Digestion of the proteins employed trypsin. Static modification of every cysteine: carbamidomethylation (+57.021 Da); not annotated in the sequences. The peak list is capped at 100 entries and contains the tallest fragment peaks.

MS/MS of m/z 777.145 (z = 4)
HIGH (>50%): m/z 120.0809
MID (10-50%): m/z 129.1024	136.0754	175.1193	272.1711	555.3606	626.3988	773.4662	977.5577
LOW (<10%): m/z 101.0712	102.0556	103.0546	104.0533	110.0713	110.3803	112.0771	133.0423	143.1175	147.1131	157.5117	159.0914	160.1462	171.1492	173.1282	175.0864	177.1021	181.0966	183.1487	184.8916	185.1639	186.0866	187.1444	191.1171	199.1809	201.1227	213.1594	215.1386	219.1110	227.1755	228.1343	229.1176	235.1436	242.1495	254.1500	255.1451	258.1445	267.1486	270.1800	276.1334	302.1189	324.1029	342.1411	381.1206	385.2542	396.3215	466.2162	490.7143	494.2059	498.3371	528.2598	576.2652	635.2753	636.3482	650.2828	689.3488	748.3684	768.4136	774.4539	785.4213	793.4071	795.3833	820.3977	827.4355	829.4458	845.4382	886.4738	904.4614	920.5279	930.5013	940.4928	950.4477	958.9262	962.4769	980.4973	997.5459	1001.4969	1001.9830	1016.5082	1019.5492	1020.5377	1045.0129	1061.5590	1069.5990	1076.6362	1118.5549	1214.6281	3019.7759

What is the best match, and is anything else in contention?
1. YCGLCDSIVTIYREEGIVGFFAGLIPR	0.99

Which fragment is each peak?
{"175.12": "y1+", "272.17": "y2+", "385.25": "y3+", "498.34": "y4+", "555.36": "y5+", "626.40": "y6+", "773.47": "y7+", "920.53": "y8+", "977.56": "y9+", "1076.64": "y10+", "1019.55": "y18++", "324.10": "b2+", "381.12": "b3+", "494.21": "b4+", "958.93": "b16++", "255.15": "y2-NH3+", "173.13": "SI-CO internal", "185.16": "IV-CO internal", "187.14": "TI-CO internal", "191.12": "FA-CO internal", "199.18": "LI-CO internal", "201.12": "SI internal", "213.16": "IV internal", "215.14": "TI internal", "219.11": "FA internal", "227.18": "LI internal", "242.15": "AGL internal", "270.18": "GIV internal", "276.13": "FAG internal", "102.06": "immonium E", "120.08": "immonium F", "133.04": "immonium C(cam)", "136.08": "immonium Y"}

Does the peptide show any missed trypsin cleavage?
1, namely after R13.

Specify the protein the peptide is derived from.
Mitochondrial carrier homolog 2 (Mtch2, Q791V5), residues 159 to 185.

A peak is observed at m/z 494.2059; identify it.
m/z 494.2059 is b4+: the first 4 residues (YCGL), charge 1+.

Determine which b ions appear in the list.
b2, b3, b4 and b16.